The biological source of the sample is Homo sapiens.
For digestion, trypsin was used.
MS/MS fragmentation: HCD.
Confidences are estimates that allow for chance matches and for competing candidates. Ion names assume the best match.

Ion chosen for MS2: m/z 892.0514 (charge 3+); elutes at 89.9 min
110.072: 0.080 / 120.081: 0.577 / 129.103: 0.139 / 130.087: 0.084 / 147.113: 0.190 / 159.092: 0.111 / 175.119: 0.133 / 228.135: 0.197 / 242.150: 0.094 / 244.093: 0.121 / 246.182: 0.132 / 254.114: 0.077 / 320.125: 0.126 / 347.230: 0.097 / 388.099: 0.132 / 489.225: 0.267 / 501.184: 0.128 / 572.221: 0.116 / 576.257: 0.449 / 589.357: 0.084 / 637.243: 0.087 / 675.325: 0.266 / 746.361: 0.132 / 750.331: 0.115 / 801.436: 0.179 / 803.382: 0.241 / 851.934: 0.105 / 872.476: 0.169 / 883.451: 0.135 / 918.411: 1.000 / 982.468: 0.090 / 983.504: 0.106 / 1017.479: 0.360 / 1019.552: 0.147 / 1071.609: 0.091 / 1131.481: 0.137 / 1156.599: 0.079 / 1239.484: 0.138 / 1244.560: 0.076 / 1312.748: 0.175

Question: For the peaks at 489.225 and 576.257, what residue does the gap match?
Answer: Delta = 87.032; match: serine (S) (residue mass 87.032).

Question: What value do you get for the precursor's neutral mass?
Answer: Applying (m/z − 1.00728) × 3 yields 2673.132 Da.

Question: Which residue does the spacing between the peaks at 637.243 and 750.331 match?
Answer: Taking the difference yields 113.088, in agreement with leucine or isoleucine (L/I), residue mass 113.084.

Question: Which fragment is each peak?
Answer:
175.119: y1
489.225: y4
576.257: y5
675.325: y6
746.361: y7
803.382: y8
918.411: y9
1017.479: y10
320.125: b3
637.243: b5
750.331: b6
1239.484: b10
228.135: GAV internal
244.093: NE internal
120.081: imm. F
159.092: imm. W

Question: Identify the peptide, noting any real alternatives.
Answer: FDGMWIDMNEPSSFVN[+0.9840]GAVSPGC[+57.0215]R (99%)

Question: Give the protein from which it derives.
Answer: Maltase-glucoamylase (MGAM, O43451), residues 1414 to 1437.

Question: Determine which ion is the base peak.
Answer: m/z 918.411: y9, the last 9 residues (NGAVSPGCR), charge 1+.

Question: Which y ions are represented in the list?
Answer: y1, y4, y5, y6, y7, y8, y9 and y10.

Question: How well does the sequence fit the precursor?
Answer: Theoretical m/z 892.0505; mass error +1.0 ppm.